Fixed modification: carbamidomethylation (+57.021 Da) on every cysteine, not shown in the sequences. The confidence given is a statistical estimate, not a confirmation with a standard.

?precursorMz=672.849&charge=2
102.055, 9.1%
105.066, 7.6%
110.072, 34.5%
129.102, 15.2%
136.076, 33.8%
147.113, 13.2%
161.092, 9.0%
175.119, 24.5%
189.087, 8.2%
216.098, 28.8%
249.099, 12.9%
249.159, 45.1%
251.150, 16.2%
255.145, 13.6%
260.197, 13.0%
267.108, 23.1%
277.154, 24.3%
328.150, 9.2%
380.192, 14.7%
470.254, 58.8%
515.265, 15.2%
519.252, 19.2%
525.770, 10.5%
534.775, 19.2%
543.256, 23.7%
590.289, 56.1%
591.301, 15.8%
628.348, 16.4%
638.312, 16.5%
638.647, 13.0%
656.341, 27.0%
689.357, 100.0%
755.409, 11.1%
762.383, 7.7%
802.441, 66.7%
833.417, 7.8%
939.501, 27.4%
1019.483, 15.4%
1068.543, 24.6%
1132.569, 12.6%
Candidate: YLEHLVASQER (confidence 99%)
Monoisotopic mass: 1343.6834 Da | Explained intensity: 79% | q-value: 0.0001 | Taxon: Giardia intestinalis
Fragment assignments: 175.12 y1; 519.25 y4; 590.29 y5; 689.36 y6; 802.44 y7; 939.50 y8; 470.25 y8^2+; 1068.54 y9; 534.78 y9^2+; 277.15 b2; 543.26 b4; 656.34 b5; 755.41 b6; 525.77 y9-18^2+; 249.16 a2; 628.35 a5; 216.10 int. SQ; 249.10 int. EH-18; 251.15 int. HL; 267.11 int. EH; 380.19 int. LEH; 102.06 E immonium; 110.07 H immonium; 136.08 Y immonium

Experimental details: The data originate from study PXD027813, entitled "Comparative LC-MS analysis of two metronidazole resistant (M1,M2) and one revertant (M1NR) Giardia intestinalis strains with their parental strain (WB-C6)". Origin (species): Giardia lamblia ATCC 50803. Sample details: material: trophozoite cells; medium: TYI-S-33; strain: WB-C6; genotype: parental, metronidazole sensitive. The proteins underwent trypsin digestion. Acquisition: HCD on Q Exactive Plus.